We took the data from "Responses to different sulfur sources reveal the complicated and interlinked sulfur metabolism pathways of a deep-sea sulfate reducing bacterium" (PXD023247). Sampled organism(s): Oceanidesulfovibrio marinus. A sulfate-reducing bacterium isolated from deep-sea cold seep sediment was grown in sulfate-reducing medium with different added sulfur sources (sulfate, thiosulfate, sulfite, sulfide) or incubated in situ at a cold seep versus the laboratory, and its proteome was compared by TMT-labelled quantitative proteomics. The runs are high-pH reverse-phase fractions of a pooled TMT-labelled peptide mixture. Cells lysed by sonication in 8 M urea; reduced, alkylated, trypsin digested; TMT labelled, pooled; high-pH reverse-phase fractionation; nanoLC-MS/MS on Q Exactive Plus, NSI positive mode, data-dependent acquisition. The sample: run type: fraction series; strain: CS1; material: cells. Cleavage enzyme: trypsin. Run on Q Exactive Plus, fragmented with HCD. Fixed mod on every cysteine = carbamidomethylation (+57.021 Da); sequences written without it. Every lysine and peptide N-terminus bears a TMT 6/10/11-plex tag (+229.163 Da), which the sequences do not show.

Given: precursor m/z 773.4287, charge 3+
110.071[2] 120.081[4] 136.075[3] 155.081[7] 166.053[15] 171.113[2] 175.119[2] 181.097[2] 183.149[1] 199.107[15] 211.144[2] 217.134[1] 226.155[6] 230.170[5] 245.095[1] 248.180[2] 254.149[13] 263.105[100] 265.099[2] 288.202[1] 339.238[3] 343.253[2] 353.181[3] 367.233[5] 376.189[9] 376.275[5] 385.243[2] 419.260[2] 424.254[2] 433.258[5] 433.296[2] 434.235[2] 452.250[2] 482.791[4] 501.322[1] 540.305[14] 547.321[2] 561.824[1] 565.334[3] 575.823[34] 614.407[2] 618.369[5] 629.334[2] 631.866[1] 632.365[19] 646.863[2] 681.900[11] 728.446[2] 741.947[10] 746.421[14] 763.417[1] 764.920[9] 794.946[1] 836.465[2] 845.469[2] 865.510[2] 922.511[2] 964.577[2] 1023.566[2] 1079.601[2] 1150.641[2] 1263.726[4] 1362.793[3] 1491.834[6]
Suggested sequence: TAVLGGHVDAIVEPTPGVLPM[Oxidation]
Estimated probability: 0.99
Modifications: oxidation on M21 | Formula: C101[13C]4H173N24[15N]O31S | Precursor error: +3.8 ppm | Backbone bonds with an ion: 16 of 20 | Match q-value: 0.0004 | Source protein: Tripartite tricarboxylate transporter substrate binding protein (DQK91_20505, A0A6P1ZAL9) | Position in protein: 191-211 | Specificity: one end was not made by the enzyme | Residues the ladder does not order: T1-V3, P16-G17
Ion assignments:
166.05,y1 +M[Oxidation]
263.11,y2 +P
376.19,y3 +L
629.33,y6 +PGV
501.32,b3 +TAV
614.41,b4 +L
728.45,b6 +GG
865.51,b7 +H
433.26,b7^2
964.58,b8 +V
482.79,b8^2
1079.60,b9 +D
540.31,b9^2
1150.64,b10 +A
575.82,b10^2
1263.73,b11 +I
632.37,b11^2
1362.79,b12 +V
681.90,b12^2
1491.83,b13 +E
746.42,b13^2
794.95,b14^2 +P
845.47,b15^2 +T
922.51,b17^2 +PG
199.11,y2-CH4SO
245.10,y2-H2O
565.33,y6-CH4SO
424.25,b7-H2O^2
836.47,b15-H2O^2
155.08,int PG
171.11,int AV
183.15,int LP-CO
211.14,int LP
254.15,int PGV
353.18,int PTPG
367.23,int PGVL
452.25,int PTPGV
110.07,imm H
230.17,tag ion